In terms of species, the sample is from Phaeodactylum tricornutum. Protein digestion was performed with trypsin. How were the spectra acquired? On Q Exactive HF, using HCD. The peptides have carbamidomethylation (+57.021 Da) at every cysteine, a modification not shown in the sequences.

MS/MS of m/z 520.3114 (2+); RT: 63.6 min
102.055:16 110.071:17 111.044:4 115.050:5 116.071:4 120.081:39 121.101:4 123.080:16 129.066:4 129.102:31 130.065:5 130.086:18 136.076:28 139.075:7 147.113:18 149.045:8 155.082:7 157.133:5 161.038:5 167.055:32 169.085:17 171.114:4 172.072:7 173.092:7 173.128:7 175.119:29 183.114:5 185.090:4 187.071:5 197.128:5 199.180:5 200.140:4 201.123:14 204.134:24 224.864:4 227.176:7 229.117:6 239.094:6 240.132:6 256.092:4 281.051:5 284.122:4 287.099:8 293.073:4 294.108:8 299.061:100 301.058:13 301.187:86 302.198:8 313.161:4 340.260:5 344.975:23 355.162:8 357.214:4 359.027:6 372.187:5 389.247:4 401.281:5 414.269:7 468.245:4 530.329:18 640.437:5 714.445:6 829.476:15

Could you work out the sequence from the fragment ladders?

Converting the precursor at m/z 520.3114 (2+) to neutral mass gives 1038.608 Da.

y series read C-terminus first; origin at water plus a proton (19.018):
y1 147.113: +128.095 = K
y2 204.134: +57.021 = G
y3 301.187: +97.053 = P
y4 414.269: +113.082 = L/I
y6 640.437: +226.168 = tentatively L/I + L/I
Remaining mass between the last y ion and MH+: 399.18 = a stretch of undetermined residues

b ladder, starting at 1.007 for a proton, read from the N-terminus:
b? 115.050: +114.043 = tentatively N, or G + G
b? 172.072: +57.022 = G
b? 287.099: +115.027 = D

Given the precursor mass, the b ion at 287.099 and the y ion at 640.437 break bonds that are 113.09 apart: L/I

Reading, N- to C-terminus: {114.043}GDL{226.168}LPGK (unresolved stretches are given as masses). L = Leu or Ile.

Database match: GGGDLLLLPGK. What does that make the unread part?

GG weighs 114.043, for the gap of 114.043.
LL weighs 226.168, for the gap of 226.168.
The whole peptide comes to 1038.607 Da, against 1038.608 measured.

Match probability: 99%
Annotation: y1 (147.113), y2 (204.134), y3 (301.187), y4 (414.269), y6 (640.437), b2 (115.050), b3 (172.072), b4 (287.099), y1-18 (129.102), y1-17 (130.086), internal LLL (340.260)